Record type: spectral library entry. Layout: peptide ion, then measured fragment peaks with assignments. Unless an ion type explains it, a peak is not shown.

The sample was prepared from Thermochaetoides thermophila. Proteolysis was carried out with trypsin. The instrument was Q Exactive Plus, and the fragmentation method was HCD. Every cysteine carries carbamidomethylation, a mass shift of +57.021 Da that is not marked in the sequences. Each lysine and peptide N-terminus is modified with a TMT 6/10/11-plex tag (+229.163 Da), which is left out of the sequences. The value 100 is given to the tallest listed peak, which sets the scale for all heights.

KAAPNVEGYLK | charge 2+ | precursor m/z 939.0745
230.170(100) <cleaved tag>, 376.275(54) <y1>, 489.359(16) <y2>, 520.328(28) <b6²⁺>, 587.428(27) <b1>, 658.464(18) <b2>, 701.505(10) <a3>, 709.445(26) <y4>,
729.502(36) <b3>, 838.482(14) <y5>, 930.071(14) <precursor-H2O²⁺>, 930.562(18) <precursor-NH3²⁺>, 1039.664(12) <b6>, 1148.647(51) <y8>, 1168.709(20) <b7>, 1219.695(16) <y9>,
1290.730(24) <y10>, 1388.802(17) <b9>, 1501.858(10) <b10>
ID confidence: almost certain, 99%

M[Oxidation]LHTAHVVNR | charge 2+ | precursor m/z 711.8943
175.119(4) <y1>, 230.170(5) <cleaved tag>, 289.162(1) <y2>, 377.204(4) <b1>, 388.226(1) <y3>, 426.289(3) <b2-CH4SO>, 468.750(1) <b6²⁺>, 487.296(1) <y4>,
490.288(1) <b2>, 518.283(1) <b7²⁺>, 563.349(3) <b3-CH4SO>, 624.353(1) <y5>, 627.346(1) <b3>, 664.394(1) <b4-CH4SO>, 679.894(100) <precursor-CH4SO²⁺>, 695.392(4) <y6>,
702.891(1) <precursor-H2O²⁺>, 703.382(2) <precursor-NH3²⁺>, 703.884(2) <precursor-NH3²⁺ M+1>, 704.382(3) <precursor-NH3²⁺ M+2>, 735.434(3) <b5-CH4SO>, 779.412(1) <y7-NH3>, 796.442(6) <y7>, 799.436(1) <b5>,
872.493(2) <b6-CH4SO>, 933.496(6) <y8>, 1046.582(5) <y9>, 1184.669(2) <b9-CH4SO>, 1185.667(2) <b9-CH4SO M+1>
ID confidence: almost certain, 99%

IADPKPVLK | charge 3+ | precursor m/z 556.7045
197.128(1) <internal PV>, 230.170(12) <cleaved tag>, 315.259(3) <a1>, 343.254(4) <b1>, 376.275(6) <y1>, 414.290(3) <b2>, 427.322(1) <internal PK-CO>, 455.317(4) <internal PK>,
489.359(4) <y2>, 492.317(7) <b5²⁺>, 521.873(2) <y5²⁺>, 529.317(68) <b3>, 570.398(100) <y6²⁺>, 588.428(1) <y3>, 590.378(2) <b7²⁺>, 627.913(1) <y7²⁺>,
646.921(2) <b8²⁺>, 663.431(3) <y8²⁺>, 685.480(22) <y4>
ID confidence: almost certain, 99%

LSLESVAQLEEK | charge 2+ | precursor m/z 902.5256
230.170(100) <cleaved tag>, 315.259(18) <a1>, 343.254(27) <b1>, 376.274(58) <y1>, 430.286(19) <b2>, 505.318(25) <y2>, 543.370(11) <b3>, 634.362(13) <y3>,
672.412(28) <b4>, 747.442(19) <y4>, 759.446(27) <b5>, 840.498(9) <b6-H2O>, 858.513(24) <b6>, 875.503(19) <y5>, 893.526(20) <precursor-H2O²⁺>, 946.538(31) <y6>,
1045.609(9) <y7>, 1057.604(20) <b8>, 1132.641(22) <y8>, 1170.689(10) <b9>, 1261.678(15) <y9>, 1299.734(10) <b10>, 1374.760(11) <y10>, 1461.797(25) <y11>
ID confidence: almost certain, 99%